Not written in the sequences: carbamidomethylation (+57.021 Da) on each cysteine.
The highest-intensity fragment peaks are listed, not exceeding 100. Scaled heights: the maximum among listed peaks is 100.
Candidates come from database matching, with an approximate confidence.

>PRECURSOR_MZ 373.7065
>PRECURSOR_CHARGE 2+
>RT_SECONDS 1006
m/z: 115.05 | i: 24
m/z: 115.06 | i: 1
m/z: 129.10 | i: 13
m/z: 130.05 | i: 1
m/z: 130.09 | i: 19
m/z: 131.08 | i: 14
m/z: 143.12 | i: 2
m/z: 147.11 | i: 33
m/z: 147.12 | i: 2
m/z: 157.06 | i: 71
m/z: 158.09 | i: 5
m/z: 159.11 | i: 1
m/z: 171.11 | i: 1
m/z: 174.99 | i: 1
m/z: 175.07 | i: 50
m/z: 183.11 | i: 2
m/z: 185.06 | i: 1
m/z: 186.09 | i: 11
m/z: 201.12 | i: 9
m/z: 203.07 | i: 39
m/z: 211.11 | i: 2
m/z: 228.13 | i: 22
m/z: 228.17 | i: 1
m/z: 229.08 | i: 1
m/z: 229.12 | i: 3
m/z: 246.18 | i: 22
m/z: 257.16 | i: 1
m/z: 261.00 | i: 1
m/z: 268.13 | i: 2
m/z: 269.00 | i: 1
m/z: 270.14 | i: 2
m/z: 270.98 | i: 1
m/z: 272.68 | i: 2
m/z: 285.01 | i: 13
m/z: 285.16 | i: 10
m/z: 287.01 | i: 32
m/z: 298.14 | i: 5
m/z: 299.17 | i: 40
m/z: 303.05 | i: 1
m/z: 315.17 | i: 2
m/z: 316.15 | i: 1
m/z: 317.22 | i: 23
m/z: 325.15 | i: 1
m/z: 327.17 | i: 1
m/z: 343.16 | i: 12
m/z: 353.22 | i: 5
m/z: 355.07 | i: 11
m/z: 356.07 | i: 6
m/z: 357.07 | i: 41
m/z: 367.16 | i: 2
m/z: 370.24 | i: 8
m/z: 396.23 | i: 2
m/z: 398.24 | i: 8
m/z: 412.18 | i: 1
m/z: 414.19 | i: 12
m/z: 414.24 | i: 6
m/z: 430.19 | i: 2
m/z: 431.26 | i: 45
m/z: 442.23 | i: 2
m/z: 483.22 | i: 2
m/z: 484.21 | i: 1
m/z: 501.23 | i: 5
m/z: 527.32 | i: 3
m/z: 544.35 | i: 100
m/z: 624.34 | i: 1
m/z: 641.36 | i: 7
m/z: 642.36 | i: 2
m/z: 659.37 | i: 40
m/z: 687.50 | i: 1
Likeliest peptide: SDLNAVK
Est. probability: 99%
Other possibilities: none in contention
Elemental formula: C31H55N9O12
Error: +1.9 ppm
Intensity explained: 66%
Cleavages seen: 6 of 6
Organism: Homo sapiens
Neutral mass: 745.398 Da
Residues whose order the peaks leave open: none
Interpreted peaks: 129.10: y1-H2O | 130.09: y1-NH3 | 143.12: internal AV-CO | 147.11: y1 | 158.09: internal NA-CO | 171.11: internal AV | 175.07: a2 | 185.06: b2-H2O | 186.09: internal NA | 201.12: internal DL-CO | 203.07: b2 | 228.13: internal LN | 228.17: y2-H2O | 229.12: internal DL | 246.18: y2 | 272.68: y5^2 | 285.16: internal NAV | 298.14: b3-H2O | 299.17: internal LNA | 316.15: b3 | 317.22: y3 | 343.16: internal DLN | 398.24: internal LNAV | 412.18: b4-H2O | 414.24: y4-NH3 | 430.19: b4 | 431.26: y4 | 483.22: b5-H2O | 484.21: b5-NH3 | 501.23: b5 | 527.32: y5-NH3 | 544.35: y5 | 641.36: y6-H2O | 659.37: y6

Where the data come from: Biological source: Homo sapiens. Frag. method: HCD.